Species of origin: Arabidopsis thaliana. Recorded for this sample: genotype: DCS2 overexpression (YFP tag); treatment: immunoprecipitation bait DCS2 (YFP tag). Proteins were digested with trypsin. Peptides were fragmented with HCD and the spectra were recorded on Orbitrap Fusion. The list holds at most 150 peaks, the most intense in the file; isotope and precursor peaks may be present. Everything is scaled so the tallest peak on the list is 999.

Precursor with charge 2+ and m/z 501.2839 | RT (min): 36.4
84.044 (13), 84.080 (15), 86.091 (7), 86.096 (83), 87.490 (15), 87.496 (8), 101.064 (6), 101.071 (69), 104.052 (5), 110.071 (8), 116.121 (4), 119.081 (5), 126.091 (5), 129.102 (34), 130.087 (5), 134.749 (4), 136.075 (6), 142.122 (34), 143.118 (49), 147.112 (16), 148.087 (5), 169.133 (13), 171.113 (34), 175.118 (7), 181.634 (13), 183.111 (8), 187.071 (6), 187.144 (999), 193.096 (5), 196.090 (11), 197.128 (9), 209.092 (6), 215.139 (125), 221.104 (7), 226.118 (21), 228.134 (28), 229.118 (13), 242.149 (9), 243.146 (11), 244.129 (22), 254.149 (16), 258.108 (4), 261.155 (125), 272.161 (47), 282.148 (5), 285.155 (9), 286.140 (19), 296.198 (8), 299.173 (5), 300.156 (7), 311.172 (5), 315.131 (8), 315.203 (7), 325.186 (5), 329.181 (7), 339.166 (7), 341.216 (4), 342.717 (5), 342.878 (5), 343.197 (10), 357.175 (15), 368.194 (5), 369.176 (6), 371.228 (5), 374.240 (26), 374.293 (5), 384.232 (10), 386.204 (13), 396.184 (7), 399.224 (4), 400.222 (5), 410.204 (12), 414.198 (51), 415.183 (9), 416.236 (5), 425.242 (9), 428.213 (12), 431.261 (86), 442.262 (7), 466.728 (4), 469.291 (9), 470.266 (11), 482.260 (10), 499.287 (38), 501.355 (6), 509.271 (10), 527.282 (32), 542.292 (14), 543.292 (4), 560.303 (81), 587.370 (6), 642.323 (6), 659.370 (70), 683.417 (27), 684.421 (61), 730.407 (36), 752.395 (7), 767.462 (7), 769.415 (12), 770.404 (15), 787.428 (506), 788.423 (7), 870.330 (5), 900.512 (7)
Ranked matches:
* TIGAVEGINK (99%)
Mods: none | Chemical formula: C43H76N12O15 | Mass error: -2.1 ppm | Intensity explained: 80% | Observed mass: 1000.553 Da
Fragment annotation:
147.112 y1
261.155 y2
374.240 y3
431.261 y4
560.303 y5
659.370 y6
730.407 y7
787.428 y8
900.512 y9
215.139 b2
272.161 b3
343.197 b4
442.262 b5
129.102 y1-H2O
130.087 y1-NH3
243.146 y2-H2O
244.129 y2-NH3
542.292 y5-H2O
769.415 y8-H2O
770.404 y8-NH3
197.128 b2-H2O
254.149 b3-H2O
325.186 b4-H2O
187.144 a2
315.203 a4
143.118 internal-IG-CO
171.113 internal-IG
187.071 internal-EG
228.134 internal-IN
229.118 internal-VE
242.149 internal-IGA
285.155 internal-GIN
286.140 internal-VEG
300.156 internal-AVE
341.216 internal-IGAV
357.175 internal-GAVE
399.224 internal-VEGI
414.198 internal-EGIN
84.044 imm(E-H2O)
84.080 imm(K-NH3)
86.096 imm(L/I)
543.292 y5-H2O isotope